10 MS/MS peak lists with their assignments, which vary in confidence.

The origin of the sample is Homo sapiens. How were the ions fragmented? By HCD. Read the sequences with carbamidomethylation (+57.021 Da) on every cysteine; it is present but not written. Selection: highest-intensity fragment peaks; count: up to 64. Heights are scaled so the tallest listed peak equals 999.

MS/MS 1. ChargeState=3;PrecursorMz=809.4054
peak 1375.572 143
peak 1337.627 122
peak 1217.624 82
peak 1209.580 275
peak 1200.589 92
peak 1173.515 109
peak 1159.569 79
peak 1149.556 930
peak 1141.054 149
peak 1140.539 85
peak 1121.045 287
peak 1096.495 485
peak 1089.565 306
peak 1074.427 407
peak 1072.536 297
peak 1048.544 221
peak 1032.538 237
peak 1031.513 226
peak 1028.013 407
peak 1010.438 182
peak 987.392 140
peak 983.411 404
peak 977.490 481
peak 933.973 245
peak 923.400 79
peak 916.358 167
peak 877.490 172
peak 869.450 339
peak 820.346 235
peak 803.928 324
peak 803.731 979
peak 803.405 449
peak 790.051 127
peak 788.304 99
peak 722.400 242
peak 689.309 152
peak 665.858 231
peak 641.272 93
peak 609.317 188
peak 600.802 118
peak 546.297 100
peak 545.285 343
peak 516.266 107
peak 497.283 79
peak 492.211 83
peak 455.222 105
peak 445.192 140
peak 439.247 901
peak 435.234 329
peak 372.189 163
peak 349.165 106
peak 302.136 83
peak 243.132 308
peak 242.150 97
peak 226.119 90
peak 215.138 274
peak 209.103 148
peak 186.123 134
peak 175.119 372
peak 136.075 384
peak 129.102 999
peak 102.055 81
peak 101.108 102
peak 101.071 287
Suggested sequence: KGGTESEM(+15.99)FNKLESIATSDIPR
Estimated confidence: strong
Competing matches: none close
Error: +6.1 ppm
Source protein: DNA polymerase subunit gamma-1 (POLG, P54098)
Fragment matches:
803.731	precursor-NH3+++
1149.556	y21++
977.490	y17++
803.405	precursor-H2O+++
983.411	b9
175.119	y1
869.450	y15++
1121.045	y20++
933.973	y16++
722.400	y13++
689.309	b7
1141.054	y21-NH3++
186.123	b2
455.222	b5-H2O
101.108	a1
226.119	b3-NH3
1140.539	y21-H2O++
492.211	b9++
102.055	imm E

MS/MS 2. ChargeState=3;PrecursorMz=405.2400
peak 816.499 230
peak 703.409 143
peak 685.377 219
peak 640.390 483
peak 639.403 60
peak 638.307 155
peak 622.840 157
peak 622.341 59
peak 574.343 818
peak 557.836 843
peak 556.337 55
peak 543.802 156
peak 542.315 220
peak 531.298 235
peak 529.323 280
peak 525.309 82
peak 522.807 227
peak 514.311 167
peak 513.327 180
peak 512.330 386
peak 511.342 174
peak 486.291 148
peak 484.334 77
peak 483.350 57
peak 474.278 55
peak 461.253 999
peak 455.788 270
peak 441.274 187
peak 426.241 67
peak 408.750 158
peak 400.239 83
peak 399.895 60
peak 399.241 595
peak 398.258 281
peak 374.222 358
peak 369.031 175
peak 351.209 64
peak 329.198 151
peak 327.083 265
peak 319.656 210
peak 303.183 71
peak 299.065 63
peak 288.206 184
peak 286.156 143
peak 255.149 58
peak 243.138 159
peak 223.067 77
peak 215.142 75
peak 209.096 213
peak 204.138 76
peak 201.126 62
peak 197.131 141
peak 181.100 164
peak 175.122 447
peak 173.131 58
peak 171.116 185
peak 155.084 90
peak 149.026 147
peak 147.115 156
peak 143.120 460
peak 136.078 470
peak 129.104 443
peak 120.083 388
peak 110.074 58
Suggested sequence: RLQ(+0.98)IQLSAQR
Estimated confidence: strong
Competing matches: RLQIQ(+0.98)LSAQR - very weak
Error: +3.5 ppm
Source protein: Protein LRATD2 (LRATD2, Q96KN1)
Fragment matches for the first candidate:
461.253	y4
574.343	y5
399.241	b3
640.390	b5
175.122	y1
512.330	b4
374.222	y3
685.377	y6-NH3
286.156	y2-NH3
484.334	a4
303.183	y2

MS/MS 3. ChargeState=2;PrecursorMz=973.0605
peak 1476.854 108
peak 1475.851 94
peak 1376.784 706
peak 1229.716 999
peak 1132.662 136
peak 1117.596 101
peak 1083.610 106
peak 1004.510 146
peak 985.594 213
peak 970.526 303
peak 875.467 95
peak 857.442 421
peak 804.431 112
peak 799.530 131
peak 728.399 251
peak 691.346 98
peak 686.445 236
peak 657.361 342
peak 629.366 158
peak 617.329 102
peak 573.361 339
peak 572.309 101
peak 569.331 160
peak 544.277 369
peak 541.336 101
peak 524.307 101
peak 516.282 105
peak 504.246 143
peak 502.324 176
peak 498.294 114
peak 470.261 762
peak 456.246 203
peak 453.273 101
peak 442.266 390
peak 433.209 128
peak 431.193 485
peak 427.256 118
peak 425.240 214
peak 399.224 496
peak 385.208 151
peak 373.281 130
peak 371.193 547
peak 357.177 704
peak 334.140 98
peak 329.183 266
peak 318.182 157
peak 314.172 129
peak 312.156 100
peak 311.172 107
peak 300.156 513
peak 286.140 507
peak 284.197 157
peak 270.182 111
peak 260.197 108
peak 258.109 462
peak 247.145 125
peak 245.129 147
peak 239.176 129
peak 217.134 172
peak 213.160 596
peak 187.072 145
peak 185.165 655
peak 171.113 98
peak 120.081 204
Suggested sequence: VLADAVFPFGELLAELLK
Estimated confidence: very strong
Competing matches: none close
Error: +4.8 ppm
Source protein: UDP-glucuronosyltransferase 2B4 (UGT2B4, P06133)
Fragment matches:
1229.716	y11
470.261	b5
1376.784	y12
357.177	int(ADAV)
185.165	a2
213.160	b2
371.193	int(LADA)
300.156	int(LAD)
286.140	int(DAV)
399.224	b4
431.193	int(PFGE)
258.109	int(ADA)
442.266	a5
544.277	int(PFGEL)
657.361	int(PFGELL)
573.361	y5
686.445	y6
985.594	y9
120.081	imm F
502.324	y4
569.331	b6
284.197	b3
318.182	int(AVF)
1132.662	y10
799.530	y7
373.281	y3
314.172	int(LAE)
433.209	int(DAVF)
427.256	int(ELLA)
260.197	y2
1476.854	y13 13C
541.336	a6
334.140	int(FGE)
1475.851	y13

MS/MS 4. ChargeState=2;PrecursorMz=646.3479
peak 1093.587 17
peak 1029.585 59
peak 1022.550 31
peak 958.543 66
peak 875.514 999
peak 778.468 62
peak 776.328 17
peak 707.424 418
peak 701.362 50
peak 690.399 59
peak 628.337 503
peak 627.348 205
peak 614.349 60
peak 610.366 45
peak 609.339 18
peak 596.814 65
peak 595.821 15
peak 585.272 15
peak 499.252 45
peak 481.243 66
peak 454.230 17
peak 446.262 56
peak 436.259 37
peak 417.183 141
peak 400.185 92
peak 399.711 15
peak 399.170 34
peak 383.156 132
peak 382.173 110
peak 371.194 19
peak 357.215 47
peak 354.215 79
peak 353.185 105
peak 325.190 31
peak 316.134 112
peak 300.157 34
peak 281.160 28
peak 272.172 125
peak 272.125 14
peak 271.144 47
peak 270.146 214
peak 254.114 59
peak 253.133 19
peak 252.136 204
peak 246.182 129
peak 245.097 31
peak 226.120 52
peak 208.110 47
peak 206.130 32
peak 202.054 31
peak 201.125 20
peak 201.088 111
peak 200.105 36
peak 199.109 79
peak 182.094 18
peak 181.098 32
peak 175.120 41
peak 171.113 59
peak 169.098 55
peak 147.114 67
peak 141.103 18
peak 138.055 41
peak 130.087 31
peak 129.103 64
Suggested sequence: TPAM(+15.99)PAPPLQPR
Estimated confidence: very strong
Competing matches: none close
Error: +4.5 ppm
Source protein: Muscarinic acetylcholine receptor M4 (CHRM4, P08173)
Fragment matches:
875.514	y8
707.424	y6
270.146	b3
252.136	b3-H2O
417.183	b4
272.172	y2
316.134	int(PAM(+15.99))
353.185	b4-CH4SO
199.109	b2
354.215	y6++
778.468	y7
614.349	precursor-CH4SO++
1029.585	y10-CH4SO
690.399	y6-NH3
171.113	a2
169.098	int(PA)
226.120	int(QP)
610.366	y5
175.120	y1
436.259	int(PPLQ)
399.170	b4-H2O
181.098	b2-H2O
245.097	int(M(+15.99)P)
1022.550	y9
141.103	int(PA-CO)
1093.587	y10
585.272	b6
595.821	y11++

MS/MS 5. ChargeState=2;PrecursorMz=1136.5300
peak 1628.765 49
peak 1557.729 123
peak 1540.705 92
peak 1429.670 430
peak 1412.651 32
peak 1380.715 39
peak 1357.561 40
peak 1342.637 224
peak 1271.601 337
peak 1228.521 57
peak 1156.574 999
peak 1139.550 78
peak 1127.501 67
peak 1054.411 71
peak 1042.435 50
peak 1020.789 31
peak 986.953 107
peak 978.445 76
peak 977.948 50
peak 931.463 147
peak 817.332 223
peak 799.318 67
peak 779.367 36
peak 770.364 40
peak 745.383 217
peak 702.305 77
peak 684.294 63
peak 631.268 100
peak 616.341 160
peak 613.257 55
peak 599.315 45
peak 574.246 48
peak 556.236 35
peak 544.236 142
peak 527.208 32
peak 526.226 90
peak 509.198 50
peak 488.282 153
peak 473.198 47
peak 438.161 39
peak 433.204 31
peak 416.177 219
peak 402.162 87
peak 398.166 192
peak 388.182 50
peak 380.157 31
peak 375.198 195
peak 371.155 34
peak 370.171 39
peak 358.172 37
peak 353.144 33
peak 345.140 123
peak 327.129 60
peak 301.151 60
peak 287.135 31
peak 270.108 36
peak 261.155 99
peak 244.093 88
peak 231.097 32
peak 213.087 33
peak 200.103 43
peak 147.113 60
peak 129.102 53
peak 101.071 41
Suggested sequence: (+42.01)-EKGGETAQSADPQWEQLNNK
Estimated confidence: moderate
Competing matches: EK(+42.01)GGETAQSADPQWEQLNNK - very weak
Source protein: Heparin cofactor 2 (SERPIND1, P05546)
Fragment matches for the first candidate:
1156.574	y9
1429.670	y12
1271.601	y10
1342.637	y11
745.383	y6
375.198	y3
616.341	y5
488.282	y4
931.463	y7
345.140	int(GGET)
1557.729	y13
986.953	y18++
261.155	y2
1540.705	y13-NH3
244.093	int(GGE)
402.162	int(QSAD)
1139.550	y9-NH3
978.445	y18-NH3++
301.151	int(TAQ)
147.113	y1
129.102	y1-H2O
977.948	y18-H2O++
388.182	int(TAQS)
1628.765	y14
599.315	y5-NH3
200.103	int(AQ)
101.071	imm Q
770.364	y13-H2O++
358.172	y3-NH3
779.367	y13++
371.155	int(SADP)
213.087	int(DP)
231.097	int(ET)
1412.651	y12-NH3
287.135	int(AQS)

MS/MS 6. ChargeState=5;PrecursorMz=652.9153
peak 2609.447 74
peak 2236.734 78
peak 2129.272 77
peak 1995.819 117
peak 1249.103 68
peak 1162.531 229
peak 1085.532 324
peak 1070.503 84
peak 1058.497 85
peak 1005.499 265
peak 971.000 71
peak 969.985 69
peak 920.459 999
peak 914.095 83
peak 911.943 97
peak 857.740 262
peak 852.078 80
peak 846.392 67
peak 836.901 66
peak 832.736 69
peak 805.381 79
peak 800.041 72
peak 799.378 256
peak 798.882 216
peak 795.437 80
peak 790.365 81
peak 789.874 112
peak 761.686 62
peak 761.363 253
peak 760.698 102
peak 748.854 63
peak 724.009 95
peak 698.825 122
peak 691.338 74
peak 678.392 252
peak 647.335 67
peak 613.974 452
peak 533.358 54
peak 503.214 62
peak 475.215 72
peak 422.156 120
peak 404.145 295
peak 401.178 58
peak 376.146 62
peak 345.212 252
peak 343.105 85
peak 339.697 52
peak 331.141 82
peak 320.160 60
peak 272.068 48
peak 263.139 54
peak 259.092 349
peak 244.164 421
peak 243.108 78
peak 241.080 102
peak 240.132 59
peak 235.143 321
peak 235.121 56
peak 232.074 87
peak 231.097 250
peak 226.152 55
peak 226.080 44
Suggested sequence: EEYVGLSANQCAVPAKDRVDCGYPHVTPK
Estimated confidence: strong
Competing matches: none close
Error: +0.3 ppm
Source protein: Trefoil factor 3 (TFF3, Q07654)
Fragment matches:
920.459	y16++
613.974	y16+++
244.164	y2
259.092	b2
1085.532	y19++
235.143	int(YV-CO)
404.145	b3-H2O
1005.499	y18++
678.392	y6
345.212	y3
231.097	a2
422.156	b3
241.080	b2-H2O
911.943	y16-NH3++
724.009	y19+++
232.074	int(CA)
1058.497	y9
331.141	int(CAV)
243.108	int(NQ)
691.338	b6
969.985	y17++
503.214	b4-H2O
320.160	int(YVG)
401.178	int(SANQ)
226.152	y2-H2O
263.139	int(YV)
339.697	y6++

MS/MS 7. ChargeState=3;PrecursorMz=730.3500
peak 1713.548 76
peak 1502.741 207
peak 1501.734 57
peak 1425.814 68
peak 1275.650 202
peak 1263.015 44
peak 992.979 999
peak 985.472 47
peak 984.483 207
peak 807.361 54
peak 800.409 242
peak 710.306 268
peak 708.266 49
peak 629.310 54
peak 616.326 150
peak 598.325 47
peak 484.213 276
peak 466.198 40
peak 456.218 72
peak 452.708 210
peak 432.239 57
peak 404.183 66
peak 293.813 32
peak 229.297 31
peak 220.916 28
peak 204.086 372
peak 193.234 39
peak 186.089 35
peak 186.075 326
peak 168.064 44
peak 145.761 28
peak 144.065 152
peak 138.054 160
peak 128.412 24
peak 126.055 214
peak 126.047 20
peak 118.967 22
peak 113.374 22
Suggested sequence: GFTSSAHPEPPPPSPSPSPTSK
Estimated confidence: strong
Competing matches: none close
Error: -7.1 ppm
Source protein: Macrosialin (CD68, P34810)
Fragment matches:
992.979	y20++
800.409	y8
984.483	y10
1275.650	y13
616.326	y6
1501.734	y15
432.239	y4

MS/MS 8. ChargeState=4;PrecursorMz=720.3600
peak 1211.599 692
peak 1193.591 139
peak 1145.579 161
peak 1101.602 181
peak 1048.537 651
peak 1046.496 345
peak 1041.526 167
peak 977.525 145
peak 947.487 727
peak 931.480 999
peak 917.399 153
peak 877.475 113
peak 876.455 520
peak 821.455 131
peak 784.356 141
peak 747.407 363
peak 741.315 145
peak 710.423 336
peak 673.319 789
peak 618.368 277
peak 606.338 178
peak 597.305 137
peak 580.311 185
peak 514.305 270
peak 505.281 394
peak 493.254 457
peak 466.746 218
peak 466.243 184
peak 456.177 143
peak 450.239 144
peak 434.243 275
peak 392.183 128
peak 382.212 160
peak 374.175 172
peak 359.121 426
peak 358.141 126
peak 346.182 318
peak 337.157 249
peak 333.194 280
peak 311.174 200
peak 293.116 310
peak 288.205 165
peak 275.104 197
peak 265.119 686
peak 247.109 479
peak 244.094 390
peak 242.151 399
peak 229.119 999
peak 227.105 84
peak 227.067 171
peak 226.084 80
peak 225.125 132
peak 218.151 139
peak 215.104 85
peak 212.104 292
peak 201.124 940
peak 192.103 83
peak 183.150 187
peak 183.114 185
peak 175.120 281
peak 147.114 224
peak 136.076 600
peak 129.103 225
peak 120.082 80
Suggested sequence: AFQ(+0.98)YRHGDPIPRVEYTAEEIATWK
Estimated confidence: weak
Competing matches: AFQYRHGDPIPRVEYTAEEIATWK with an M+1 precursor - very weak
Source protein: Tyrosine 3-monooxygenase (TH, P07101)
Fragment matches for the first candidate:
947.487	y8
1211.599	y10
1048.537	y9
136.076	imm Y
876.455	y7
505.281	y4
747.407	y6
333.194	y2
618.368	y5
434.243	y3
129.103	y1-H2O
147.114	y1
374.175	int(VEY-H2O)
1193.591	y10-H2O
597.305	y10-H2O++
392.183	int(VEY)
120.082	imm F

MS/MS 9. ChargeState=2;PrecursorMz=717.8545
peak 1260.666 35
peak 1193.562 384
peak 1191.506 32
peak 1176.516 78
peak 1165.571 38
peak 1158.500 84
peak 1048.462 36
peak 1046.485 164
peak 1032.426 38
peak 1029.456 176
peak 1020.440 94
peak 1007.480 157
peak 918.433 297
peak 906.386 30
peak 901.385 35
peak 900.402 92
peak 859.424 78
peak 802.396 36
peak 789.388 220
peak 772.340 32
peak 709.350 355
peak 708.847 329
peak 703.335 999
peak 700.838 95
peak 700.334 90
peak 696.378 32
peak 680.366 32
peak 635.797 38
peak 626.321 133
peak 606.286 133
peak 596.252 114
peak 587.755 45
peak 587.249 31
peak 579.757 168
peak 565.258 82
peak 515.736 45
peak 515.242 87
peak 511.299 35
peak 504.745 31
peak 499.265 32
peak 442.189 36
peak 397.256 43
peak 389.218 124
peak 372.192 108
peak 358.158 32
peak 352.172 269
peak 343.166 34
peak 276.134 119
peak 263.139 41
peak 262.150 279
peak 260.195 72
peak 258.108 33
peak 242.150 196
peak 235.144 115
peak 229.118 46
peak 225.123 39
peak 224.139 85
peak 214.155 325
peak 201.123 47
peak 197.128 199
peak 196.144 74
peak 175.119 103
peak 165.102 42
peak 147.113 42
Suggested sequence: QLFQEYDNHIK
Estimated confidence: very strong
Competing matches: none close
Error: +0.4 ppm
Source protein: NF-kappa-B essential modulator (IKBKG, Q9Y6K9)
Fragment matches:
1193.562	y9
709.350	precursor-H2O++ 13C
708.847	precursor-H2O++
214.155	a2
918.433	y7
789.388	y6
242.150	b2
1029.456	y8-NH3
1046.485	y8
626.321	y5
389.218	b3
276.134	int(FQ)
372.192	b3-NH3
1020.440	b8-H2O
224.139	b2-H2O
260.195	y2
397.256	y3
147.113	y1
225.123	b2-NH3
635.797	b10-H2O++
511.299	y4
258.108	int(QE)
499.265	b4-H2O

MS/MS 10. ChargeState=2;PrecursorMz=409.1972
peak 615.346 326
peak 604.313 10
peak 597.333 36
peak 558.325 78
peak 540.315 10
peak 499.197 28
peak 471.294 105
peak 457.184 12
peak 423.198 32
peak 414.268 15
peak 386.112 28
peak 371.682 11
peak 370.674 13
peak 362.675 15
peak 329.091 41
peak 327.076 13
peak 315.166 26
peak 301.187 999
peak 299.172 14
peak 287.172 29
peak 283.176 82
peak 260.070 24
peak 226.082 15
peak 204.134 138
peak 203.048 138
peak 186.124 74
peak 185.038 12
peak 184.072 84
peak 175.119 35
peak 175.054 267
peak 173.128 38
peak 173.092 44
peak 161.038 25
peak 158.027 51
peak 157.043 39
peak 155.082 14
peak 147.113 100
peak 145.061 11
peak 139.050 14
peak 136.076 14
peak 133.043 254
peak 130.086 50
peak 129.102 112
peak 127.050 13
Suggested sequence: (+42.01)-CGSGLPGK
Estimated confidence: very strong
Competing matches: none close
Error: -0.2 ppm
Source protein: Ly6/PLAUR domain-containing protein 3 (LYPD3, O95274)
Fragment matches:
301.187	y3
615.346	y7
175.054	a1
133.043	imm C(cam)
204.134	y2
203.048	b1
129.102	y1-H2O
471.294	y5
147.113	y1
283.176	y3-H2O
558.325	y6
186.124	y2-H2O
130.086	y1-NH3
329.091	b3-H2O
597.333	y7-H2O
386.112	b4-H2O
499.197	b5-H2O
315.166	int(GSGL)
260.070	b2
414.268	y4
299.172	y7-H2O++
155.082	int(PG)
127.050	int(GS-H2O)
145.061	int(GS)
540.315	y6-H2O